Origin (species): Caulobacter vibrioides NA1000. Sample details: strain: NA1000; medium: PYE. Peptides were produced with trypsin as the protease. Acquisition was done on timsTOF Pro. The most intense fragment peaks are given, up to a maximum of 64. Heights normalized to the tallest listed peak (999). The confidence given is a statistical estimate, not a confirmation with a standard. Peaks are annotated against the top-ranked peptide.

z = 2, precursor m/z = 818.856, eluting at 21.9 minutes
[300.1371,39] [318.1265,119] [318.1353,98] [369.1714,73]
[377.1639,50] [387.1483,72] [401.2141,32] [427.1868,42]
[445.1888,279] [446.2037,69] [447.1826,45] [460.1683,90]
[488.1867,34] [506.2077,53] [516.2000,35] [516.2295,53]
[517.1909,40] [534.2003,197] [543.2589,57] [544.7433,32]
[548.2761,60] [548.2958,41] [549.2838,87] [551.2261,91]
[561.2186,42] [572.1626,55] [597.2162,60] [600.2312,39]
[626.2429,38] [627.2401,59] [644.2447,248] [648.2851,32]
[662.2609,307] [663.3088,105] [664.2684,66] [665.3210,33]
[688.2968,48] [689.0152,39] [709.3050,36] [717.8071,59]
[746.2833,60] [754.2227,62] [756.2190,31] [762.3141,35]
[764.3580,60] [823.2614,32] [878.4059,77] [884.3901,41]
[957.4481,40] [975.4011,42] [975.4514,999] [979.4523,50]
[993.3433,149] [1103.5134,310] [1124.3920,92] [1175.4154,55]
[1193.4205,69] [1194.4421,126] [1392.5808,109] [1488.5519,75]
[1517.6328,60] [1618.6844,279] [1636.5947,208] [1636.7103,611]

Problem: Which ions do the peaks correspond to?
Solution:
mz,ion
401.2141,y3
548.2761,y4
663.3088,y5
764.3580,y6
878.4059,y7
975.4514,y8
1103.5134,y9
717.8071,y12^2+
318.1265,b3
534.2003,b5
662.2609,b6
1392.5808,b12
957.4481,y8-H2O
543.2589,y9-H2O^2+
709.3050,y12-NH3^2+
1517.6328,y13-H2O
387.1483,b4-H2O
516.2000,b5-H2O
644.2447,b6-H2O
688.2968,b12-NH3^2+
506.2077,a5
1636.7103,parent
460.1683,internal DSEQ

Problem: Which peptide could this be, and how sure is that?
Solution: TTDSEQPNTDFRPE, 99%

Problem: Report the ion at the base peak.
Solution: It is y8 at m/z 975.4514: the last 8 residues (PNTDFRPE), charge 1+.

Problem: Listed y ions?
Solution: y3, y4, y5, y6, y7, y8, y9 and y12.